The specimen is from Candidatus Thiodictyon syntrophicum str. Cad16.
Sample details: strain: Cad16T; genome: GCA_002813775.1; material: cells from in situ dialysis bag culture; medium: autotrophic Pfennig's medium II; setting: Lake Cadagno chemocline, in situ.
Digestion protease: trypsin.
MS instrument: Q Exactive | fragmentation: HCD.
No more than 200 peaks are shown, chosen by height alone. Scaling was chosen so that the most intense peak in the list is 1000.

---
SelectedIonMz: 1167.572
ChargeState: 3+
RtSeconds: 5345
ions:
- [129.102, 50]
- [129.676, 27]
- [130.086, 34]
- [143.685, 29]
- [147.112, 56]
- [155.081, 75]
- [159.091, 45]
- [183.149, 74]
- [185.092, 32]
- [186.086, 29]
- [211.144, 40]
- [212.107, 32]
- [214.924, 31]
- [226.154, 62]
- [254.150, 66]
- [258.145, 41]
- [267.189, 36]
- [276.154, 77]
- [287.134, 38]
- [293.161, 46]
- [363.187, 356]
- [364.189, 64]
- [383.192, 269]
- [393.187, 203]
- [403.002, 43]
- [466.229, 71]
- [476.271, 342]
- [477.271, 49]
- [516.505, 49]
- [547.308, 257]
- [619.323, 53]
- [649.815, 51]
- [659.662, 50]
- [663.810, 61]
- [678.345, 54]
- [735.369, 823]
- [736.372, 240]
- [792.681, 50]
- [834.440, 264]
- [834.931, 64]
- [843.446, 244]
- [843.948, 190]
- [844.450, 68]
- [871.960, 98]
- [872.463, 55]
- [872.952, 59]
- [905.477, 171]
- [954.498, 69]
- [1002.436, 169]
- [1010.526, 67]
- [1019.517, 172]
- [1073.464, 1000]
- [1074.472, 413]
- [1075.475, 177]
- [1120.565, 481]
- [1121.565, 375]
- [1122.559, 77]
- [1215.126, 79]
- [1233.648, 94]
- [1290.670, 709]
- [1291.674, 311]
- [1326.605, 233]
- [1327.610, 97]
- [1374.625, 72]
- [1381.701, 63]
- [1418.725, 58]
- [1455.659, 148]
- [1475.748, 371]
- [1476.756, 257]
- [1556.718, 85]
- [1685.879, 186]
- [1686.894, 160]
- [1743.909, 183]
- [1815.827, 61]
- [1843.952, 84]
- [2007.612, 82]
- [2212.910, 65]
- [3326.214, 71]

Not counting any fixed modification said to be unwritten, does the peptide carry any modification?
No.

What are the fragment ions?
y1 +K	147.112
y2 +E	276.154
y3 +S	363.187
y4 +L	476.271
y5 +A	547.308
y6 +M	678.345
y7 +G	735.369
y8 +V	834.440
y9 +A	905.477
y10 +N	1019.517
y11 +T	1120.565
y12 +I	1233.648
y13 +G	1290.670
y14 +Q	1418.725
y15 +G	1475.748
y17 +PL	1685.879
y17²⁺	843.446
y18²⁺ +G	871.960
y19 +T	1843.952
b4	393.187
b9	1002.436
b10 +A	1073.464
b13 +PGV	1326.605
b13²⁺	663.810
b14 +E	1455.659
b18	1815.827
y1-H2O	129.102
y1-NH3	130.086
y2-H2O	258.145
y17-NH3²⁺	834.931
internal PG	155.081
internal PL-CO	183.149
internal GQ	186.086
internal PL	211.144
internal PGV	254.150
internal TNA	287.134
internal PGVE	383.192
y3 iso1	364.189
y4 iso1	477.271
y7 iso1	736.372
y17²⁺ iso1	843.948
y17²⁺ iso2	844.450
y18²⁺ iso1	872.463
b10 iso1	1074.472
b10 iso2	1075.475
y11 iso1	1121.565
y11 iso2	1122.559
y13 iso1	1291.674
b13 iso1	1327.610
y15 iso1	1476.756
y17 iso1	1686.894

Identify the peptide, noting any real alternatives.
1) TPGHPEYGYAPGVETTTGPLGQGITNAVGMALSEK - 0.99

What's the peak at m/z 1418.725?
m/z 1418.725 = y14; the last 14 residues (QGITNAVGMALSEK), charge 1+.

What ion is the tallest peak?
m/z 1073.464 is labelled b10, which refers to the first 10 residues (TPGHPEYGYA), charge 1+.

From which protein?
Transketolase (THSYN_04815, A0A2K8U430), residues 97 to 131.

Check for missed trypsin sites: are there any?
None present.